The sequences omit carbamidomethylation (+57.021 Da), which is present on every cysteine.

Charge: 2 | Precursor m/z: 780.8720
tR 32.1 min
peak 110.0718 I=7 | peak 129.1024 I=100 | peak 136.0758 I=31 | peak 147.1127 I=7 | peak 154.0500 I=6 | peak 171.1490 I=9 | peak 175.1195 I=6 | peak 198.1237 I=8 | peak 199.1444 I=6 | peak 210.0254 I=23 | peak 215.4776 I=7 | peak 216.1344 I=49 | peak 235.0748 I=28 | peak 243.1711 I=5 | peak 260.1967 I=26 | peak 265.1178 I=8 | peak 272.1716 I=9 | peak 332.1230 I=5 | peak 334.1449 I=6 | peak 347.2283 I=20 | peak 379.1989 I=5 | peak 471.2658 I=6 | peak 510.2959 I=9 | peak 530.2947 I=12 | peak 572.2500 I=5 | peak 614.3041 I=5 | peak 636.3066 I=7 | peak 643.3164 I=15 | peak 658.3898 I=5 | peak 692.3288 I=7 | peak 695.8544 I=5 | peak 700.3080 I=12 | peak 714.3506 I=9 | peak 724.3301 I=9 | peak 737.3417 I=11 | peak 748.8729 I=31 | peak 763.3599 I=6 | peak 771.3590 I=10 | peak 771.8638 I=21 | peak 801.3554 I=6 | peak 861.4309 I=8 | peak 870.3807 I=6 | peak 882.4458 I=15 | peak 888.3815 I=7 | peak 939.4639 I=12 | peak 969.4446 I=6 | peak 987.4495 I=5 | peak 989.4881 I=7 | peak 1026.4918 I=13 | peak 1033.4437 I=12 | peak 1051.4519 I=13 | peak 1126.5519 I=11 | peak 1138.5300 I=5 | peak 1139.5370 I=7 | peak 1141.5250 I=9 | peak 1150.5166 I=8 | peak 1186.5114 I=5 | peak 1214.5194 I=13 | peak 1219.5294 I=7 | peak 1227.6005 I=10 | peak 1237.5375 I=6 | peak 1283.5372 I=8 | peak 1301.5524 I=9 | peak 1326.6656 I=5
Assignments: y2 260.1967; y3 347.2283; y4 510.2959; y7 861.4309; y8 989.4881; y9 1126.5519; y10 1227.6005; y10^2 614.3041; y11 1326.6656; b2 235.0748; b3 334.1449; b5 572.2500; b6 700.3080; b7 801.3554; b8 888.3815; b9 1051.4519; b10 1214.5194; b11 1301.5524; y2-NH3 243.1711; b6-CH4SO 636.3066; b8-H2O 870.3807; b9-CH4SO 987.4495; b9-H2O 1033.4437; b10-CH4SO 1150.5166; b11-H2O 1283.5372; a10 1186.5114; parent-CH4SO^2 748.8729; parent-H2O^2 771.8638; int(YSK) 379.1989; immonium H 110.0718; immonium Y 136.0758
Candidate peptides:
#1 SM(ox)VTHQTSYYSKL (0.99)
Mods: oxidation on M2 | Calculated mass: 1559.7290 Da | Precursor error: +0.3 ppm | Share of listed intensity explained: 46% | Backbone bonds with an ion: 10 of 12 | Source protein: Glycolate Oxidase (GOX, D8LDI6) | Position in protein: 382-394 | Taxon: Ectocarpus siliculosus | Observed mass: 1559.729 Da | Residues whose order the peaks leave open: S1-M2, K12-L13

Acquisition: The sample material stems from Ectocarpus siliculosus. Experimental condition: strain: Ec32; material: histones from isolated nuclei; extract: acid-extracted histones, SDS-PAGE gel band, protease digest. Cleaved with trypsin. MS instrument: Q Exactive HF-X | fragmentation: HCD.